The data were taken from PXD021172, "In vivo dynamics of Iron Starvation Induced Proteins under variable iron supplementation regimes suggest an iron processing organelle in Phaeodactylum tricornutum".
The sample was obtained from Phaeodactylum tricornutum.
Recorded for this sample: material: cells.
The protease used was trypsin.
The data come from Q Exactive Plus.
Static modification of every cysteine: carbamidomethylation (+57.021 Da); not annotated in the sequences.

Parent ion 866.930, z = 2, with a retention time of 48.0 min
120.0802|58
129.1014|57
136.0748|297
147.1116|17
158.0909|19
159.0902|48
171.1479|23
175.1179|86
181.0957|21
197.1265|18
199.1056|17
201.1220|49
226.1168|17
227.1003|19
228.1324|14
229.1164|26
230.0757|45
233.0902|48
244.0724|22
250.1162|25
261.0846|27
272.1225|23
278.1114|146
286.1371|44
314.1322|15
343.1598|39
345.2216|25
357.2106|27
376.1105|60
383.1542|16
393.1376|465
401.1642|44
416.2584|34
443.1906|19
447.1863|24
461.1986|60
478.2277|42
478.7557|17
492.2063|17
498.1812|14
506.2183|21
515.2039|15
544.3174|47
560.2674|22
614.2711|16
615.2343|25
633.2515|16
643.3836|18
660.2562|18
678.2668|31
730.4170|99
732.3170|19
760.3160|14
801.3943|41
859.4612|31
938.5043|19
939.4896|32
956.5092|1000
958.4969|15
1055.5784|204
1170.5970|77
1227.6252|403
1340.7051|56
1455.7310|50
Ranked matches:
1. YNDIGDVPESVQAGIR - confident
PTMs: none | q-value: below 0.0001 | Neutral mass: 1731.845 Da | Order not shown by the fragments: Y1-N2, G14-I15
Labelled peaks: imm. Y at 136.0748, y1-NH3 at 158.0909, y1 at 175.1179, int. VP at 197.1265, int. PE-CO at 199.1056, int. DI-CO at 201.1220, int. PE at 227.1003, int. VQ at 228.1324, int. DI at 229.1164, int. ND at 230.0757, a2 at 250.1162, b2-NH3 at 261.0846, int. GDV at 272.1225, b2 at 278.1114, int. DIG at 286.1371, int. PES at 314.1322, int. NDI at 343.1598, y3 at 345.2216, b3-NH3 at 376.1105, b3 at 393.1376, int. DIGD at 401.1642, y4 at 416.2584, a4 at 478.2277, y9++ at 478.7557, b4 at 506.2183, y5 at 544.3174, y6 at 643.3836, b6-H2O at 660.2562, b6 at 678.2668, y7 at 730.4170, b7-NH3 at 760.3160, y8 at 859.4612, y9-H2O at 938.5043, y9-NH3 at 939.4896, y9 at 956.5092, y10 at 1055.5784, y11 at 1170.5970, y12 at 1227.6252, y13 at 1340.7051, y14 at 1455.7310